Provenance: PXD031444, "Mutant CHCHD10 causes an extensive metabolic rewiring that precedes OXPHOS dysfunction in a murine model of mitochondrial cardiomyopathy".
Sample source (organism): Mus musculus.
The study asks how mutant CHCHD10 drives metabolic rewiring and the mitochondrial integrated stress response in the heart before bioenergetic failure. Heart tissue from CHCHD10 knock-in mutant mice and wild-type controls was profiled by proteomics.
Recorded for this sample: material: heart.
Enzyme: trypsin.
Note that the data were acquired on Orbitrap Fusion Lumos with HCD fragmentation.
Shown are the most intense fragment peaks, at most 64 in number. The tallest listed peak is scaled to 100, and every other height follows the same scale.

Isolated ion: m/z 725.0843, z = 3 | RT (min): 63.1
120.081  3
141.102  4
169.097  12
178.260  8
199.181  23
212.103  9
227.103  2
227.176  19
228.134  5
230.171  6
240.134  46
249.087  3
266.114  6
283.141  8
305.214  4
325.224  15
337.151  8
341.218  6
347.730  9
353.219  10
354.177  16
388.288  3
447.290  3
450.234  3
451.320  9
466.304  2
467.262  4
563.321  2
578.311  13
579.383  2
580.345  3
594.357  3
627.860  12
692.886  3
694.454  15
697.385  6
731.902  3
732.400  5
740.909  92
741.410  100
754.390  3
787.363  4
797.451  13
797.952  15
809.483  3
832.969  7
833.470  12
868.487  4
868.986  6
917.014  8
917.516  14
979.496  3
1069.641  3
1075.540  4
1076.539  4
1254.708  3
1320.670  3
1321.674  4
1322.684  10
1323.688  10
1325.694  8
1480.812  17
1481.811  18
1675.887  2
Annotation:
- 741.410: y10++ iso1
- 740.909: y10++
- 240.134: internal PAA
- 199.181: a2+
- 227.176: b2+
- 1481.811: y10+ iso1
- 1480.812: y10+
- 354.177: internal NPAA
- 694.454: y3+
- 797.952: y11++ iso1
- 917.516: y14++ iso1
- 797.451: y11++
- 833.470: y12++ iso1
- 627.860: y8++
- 353.219: internal PAAI
- 347.730: y3++
- 451.320: y1+
- 917.014: y14++
- 283.141: internal NPA
- 832.969: y12++
- 868.986: y13++ iso1
- 341.218: b3+
- 732.400: y10-NH3++
- 868.487: y13++
- 305.214: cleaved tag
- 1254.708: y8+
- 731.902: y10-H2O++
- 580.345: b6+
- 1069.641: y6+
- 809.483: y4+
- 120.081: Imm-F
- 563.321: b6-NH3+
Suggested sequence: ILNPAAIPEGQFIDSRK(+304.21)
Certainty: near certain
Mods: a TMTpro tag on K17; Elemental formula: C92[13C]7H162N24[15N]2O28; Error: +3.8 ppm; Cleavages seen: 11 of 16; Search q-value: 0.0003; Precursor neutral mass: 2172.231 Da